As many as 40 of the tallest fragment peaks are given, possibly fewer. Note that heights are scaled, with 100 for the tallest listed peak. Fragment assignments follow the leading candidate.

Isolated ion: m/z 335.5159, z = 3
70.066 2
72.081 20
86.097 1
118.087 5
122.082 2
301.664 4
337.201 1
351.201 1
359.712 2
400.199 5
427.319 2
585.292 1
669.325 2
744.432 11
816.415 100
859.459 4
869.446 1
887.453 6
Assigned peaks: 118.087: y1 +V, 301.664: b5++, 351.201: b6++ +V, 816.415: b7 +D, 887.453: b8 +A, 585.292: b5-NH3, 400.199: b7-NH3++, 869.446: b8-H2O, 859.459: a8, 72.081: imm V
Best match: RMASRVDAV - 0.45; else RMSARVDAV - 0.40
Precursor neutral mass: 1003.526 Da

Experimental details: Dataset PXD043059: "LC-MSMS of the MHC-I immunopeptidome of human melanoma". The sample was prepared from Homo sapiens. Sample conditions: extract: MHC class I immunoprecipitated peptides. Note that the peptides were measured with no protease digestion. Measurements were performed with orbitrap as the instrument.